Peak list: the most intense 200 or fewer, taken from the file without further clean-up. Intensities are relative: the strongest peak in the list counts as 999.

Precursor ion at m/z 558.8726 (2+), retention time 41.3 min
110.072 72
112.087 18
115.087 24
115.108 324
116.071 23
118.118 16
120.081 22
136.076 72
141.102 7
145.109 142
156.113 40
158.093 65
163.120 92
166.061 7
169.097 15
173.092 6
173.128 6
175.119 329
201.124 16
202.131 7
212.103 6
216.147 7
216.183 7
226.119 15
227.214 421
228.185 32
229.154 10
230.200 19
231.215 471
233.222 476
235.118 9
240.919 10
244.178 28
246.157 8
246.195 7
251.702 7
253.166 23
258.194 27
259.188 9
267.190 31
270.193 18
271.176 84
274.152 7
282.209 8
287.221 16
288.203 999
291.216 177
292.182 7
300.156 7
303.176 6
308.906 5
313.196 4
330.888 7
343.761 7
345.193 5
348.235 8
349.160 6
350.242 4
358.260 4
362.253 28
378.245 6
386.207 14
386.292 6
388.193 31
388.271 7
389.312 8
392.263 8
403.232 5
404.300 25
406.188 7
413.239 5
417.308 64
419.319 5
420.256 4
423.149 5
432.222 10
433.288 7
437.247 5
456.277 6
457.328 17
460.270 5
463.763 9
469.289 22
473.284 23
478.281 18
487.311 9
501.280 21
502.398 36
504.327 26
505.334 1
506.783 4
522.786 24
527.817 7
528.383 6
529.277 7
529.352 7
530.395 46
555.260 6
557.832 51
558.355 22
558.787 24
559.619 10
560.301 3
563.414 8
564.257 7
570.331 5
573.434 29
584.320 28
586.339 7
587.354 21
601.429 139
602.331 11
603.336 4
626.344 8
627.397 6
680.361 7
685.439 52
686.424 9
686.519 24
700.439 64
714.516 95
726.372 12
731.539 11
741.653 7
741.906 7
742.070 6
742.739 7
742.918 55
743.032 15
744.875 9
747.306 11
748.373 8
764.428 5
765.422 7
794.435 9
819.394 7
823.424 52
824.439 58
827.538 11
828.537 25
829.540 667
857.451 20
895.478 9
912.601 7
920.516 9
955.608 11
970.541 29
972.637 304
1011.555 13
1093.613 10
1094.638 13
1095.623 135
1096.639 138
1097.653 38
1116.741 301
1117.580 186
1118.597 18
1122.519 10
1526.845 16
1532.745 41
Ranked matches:
1. [iTRAQ4plex]-K[iTRAQ4plex]LALDIR	secure
PTMs: an iTRAQ 4-plex tag on the N-terminus and an iTRAQ 4-plex tag on K1 | Theoretical neutral mass: 1115.7270 Da | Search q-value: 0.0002 | From protein: UPF0237 protein E8M63_10505 (E8M63_10505, A0A1D3G640) | Protein positions: 71-77 | Precursor neutral mass: 1115.731 Da | Order taken from the database: none
Fragment assignments:
m/z 112.087: imm R-NH3
m/z 115.108: tag reporter
m/z 145.109: cleaved tag
m/z 158.093: y1-NH3
m/z 175.119: y1
m/z 270.193: y2-H2O
m/z 271.176: y2-NH3
m/z 288.203: y2
m/z 300.156: int. ALD
m/z 386.207: y3-NH3
m/z 389.312: a1
m/z 403.232: y3
m/z 413.239: int. LALD
m/z 417.308: b1
m/z 502.398: a2
m/z 530.395: b2
m/z 570.331: y5-NH3
m/z 573.434: a3
m/z 587.354: y5
m/z 601.429: b3
m/z 686.519: a4
m/z 700.439: y6
m/z 714.516: b4
m/z 829.540: b5
m/z 1116.741: precursor

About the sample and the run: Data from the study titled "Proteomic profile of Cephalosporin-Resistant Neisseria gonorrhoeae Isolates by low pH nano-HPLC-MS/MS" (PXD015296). Derived from Neisseria gonorrhoeae. Recorded for this sample: material: cells; medium: GC agar; time: 20 h growth; extract: whole-cell lysate, tryptic peptides; itraq channels: reference strain ATCC 49226 (114) and three cephalosporin-resistant clinical isolates (115, 116, 117). The proteins underwent trypsin digestion. Mass spectrometer: Q Exactive.